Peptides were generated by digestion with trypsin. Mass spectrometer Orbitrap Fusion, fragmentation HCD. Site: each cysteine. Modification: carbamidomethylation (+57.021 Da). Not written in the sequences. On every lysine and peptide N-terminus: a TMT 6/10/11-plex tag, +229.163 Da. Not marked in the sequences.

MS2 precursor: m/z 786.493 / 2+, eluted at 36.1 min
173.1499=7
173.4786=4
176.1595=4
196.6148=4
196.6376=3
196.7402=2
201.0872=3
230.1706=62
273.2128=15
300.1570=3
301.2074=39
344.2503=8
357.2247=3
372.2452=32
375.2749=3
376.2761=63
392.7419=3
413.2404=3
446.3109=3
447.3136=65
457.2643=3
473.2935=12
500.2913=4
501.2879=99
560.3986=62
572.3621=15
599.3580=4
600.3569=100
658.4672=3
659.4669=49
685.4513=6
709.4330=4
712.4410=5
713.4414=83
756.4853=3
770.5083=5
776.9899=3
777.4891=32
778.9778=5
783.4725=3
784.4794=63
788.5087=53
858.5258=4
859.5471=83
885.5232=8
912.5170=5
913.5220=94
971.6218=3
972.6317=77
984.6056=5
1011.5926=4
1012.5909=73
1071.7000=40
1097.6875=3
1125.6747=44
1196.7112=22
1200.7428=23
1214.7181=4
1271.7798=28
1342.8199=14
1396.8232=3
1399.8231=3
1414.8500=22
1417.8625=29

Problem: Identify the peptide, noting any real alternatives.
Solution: {"AAEVLAEVLAK": "almost certain, 99%"}

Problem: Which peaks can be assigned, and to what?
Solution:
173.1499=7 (none)
173.4786=4 (none)
176.1595=4 (none)
196.6148=4 (none)
196.6376=3 (none)
196.7402=2 (none)
201.0872=3 (internal AE)
230.1706=62 (cleaved tag)
273.2128=15 (a1)
300.1570=3 (internal AEV)
301.2074=39 (b1)
344.2503=8 (a2)
357.2247=3 (none)
372.2452=32 (b2)
375.2749=3 (none)
376.2761=63 (y1)
392.7419=3 (none)
413.2404=3 (internal AEVL)
446.3109=3 (none)
447.3136=65 (y2)
457.2643=3 (none)
473.2935=12 (a3)
500.2913=4 (none)
501.2879=99 (b3)
560.3986=62 (y3)
572.3621=15 (a4)
599.3580=4 (none)
600.3569=100 (b4)
658.4672=3 (none)
659.4669=49 (y4)
685.4513=6 (none)
709.4330=4 (none)
712.4410=5 (none)
713.4414=83 (b5)
756.4853=3 (a6)
770.5083=5 (none)
776.9899=3 (none)
777.4891=32 (prec-H2O++)
778.9778=5 (none)
783.4725=3 (none)
784.4794=63 (b6)
788.5087=53 (y5)
858.5258=4 (none)
859.5471=83 (y6)
885.5232=8 (a7)
912.5170=5 (none)
913.5220=94 (b7)
971.6218=3 (none)
972.6317=77 (y7)
984.6056=5 (none)
1011.5926=4 (none)
1012.5909=73 (b8)
1071.7000=40 (y8)
1097.6875=3 (none)
1125.6747=44 (b9)
1196.7112=22 (b10)
1200.7428=23 (y9)
1214.7181=4 (none)
1271.7798=28 (y10)
1342.8199=14 (none)
1396.8232=3 (none)
1399.8231=3 (none)
1414.8500=22 (none)
1417.8625=29 (none)

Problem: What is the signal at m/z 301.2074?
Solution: The ion at m/z 301.2074 is b1, corresponding to the first residue (A), charge 1+.

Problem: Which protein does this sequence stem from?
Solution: ADP-ribosylglycohydrolase (CHLRE_11g477950v5, A0A2K3D8I0), residues 222 to 232.

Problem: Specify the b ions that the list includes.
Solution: b1, b2, b3, b4, b5, b6, b7, b8, b9 and b10.